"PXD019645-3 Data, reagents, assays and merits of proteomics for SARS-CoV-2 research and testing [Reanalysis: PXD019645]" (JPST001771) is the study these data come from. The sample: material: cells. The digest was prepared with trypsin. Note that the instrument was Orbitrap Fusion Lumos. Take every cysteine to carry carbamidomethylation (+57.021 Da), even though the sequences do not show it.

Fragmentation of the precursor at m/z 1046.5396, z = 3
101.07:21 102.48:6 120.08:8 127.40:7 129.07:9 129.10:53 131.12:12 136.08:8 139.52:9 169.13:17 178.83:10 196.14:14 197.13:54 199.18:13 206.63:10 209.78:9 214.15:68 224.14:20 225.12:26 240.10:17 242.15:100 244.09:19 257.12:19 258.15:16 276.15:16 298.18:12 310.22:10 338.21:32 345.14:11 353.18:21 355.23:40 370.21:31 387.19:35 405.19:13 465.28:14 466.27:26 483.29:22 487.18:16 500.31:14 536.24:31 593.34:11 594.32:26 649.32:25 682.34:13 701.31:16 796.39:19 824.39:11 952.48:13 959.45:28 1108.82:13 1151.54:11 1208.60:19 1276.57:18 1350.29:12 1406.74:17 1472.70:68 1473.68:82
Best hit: QLLQQILTNEQDIKPVTTDYFLMEEK
Confidence in the match: highly likely
PTMs: none; Molecular formula: C140H225N33O46S; Calculated mass: 3136.6002 Da; Precursor error: -1.0 ppm; Explained intensity: 71%; Backbone bonds with an ion: 10 of 25; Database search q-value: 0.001; Observed mass: 3136.597 Da
Assigned peaks: 101.07 [a1], 120.08 [imm. F], 129.10 [y1-H2O], 136.08 [imm. Y], 169.13 [internal-PV-CO], 197.13 [internal-PV], 214.15 [a2], 224.14 [b2-H2O], 225.12 [b2-NH3], 242.15 [b2], 244.09 [internal-NE], 257.12 [internal-QQ], 258.15 [y2-H2O], 276.15 [y2], 298.18 [internal-PVT], 338.21 [b3-NH3], 355.23 [b3], 370.21 [internal-LQQ], 387.19 [y3-H2O], 465.28 [b4-H2O], 466.27 [b4-NH3], 483.29 [b4], 487.18 [internal-NEQD], 536.24 [y4], 593.34 [b5-H2O], 594.32 [b5-NH3], 649.32 [y5], 796.39 [y6], 959.45 [y7], 1276.57 [y10], 1406.74 [b12-H2O], 1472.70 [y12]